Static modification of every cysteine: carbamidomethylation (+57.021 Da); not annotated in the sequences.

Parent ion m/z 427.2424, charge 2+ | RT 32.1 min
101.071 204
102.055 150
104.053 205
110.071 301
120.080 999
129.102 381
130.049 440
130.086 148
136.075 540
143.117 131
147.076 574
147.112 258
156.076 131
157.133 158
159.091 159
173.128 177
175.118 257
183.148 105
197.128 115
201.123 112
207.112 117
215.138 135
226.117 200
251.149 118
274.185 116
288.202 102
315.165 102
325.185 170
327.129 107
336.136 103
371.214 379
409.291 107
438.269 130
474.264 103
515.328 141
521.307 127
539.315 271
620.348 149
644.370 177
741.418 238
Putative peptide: LPQVTPAQ - 45%; alternatively something else - 55%
Measured neutral mass: 852.470 Da
Matched peaks:
147.076,y1
130.049,y1-NH3
539.315,b5
101.071,imm. Q
325.185,internal PQV
438.269,b4
521.307,b5-H2O
183.148,a2
315.165,y3

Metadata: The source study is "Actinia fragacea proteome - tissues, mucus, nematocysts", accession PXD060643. Biological source: Actinia fragacea. Experimental condition: extract: SDT buffer protein extract, trypsin digest. Digestion of the proteins employed trypsin. MS/MS on Q Exactive HF, fragmentation by HCD.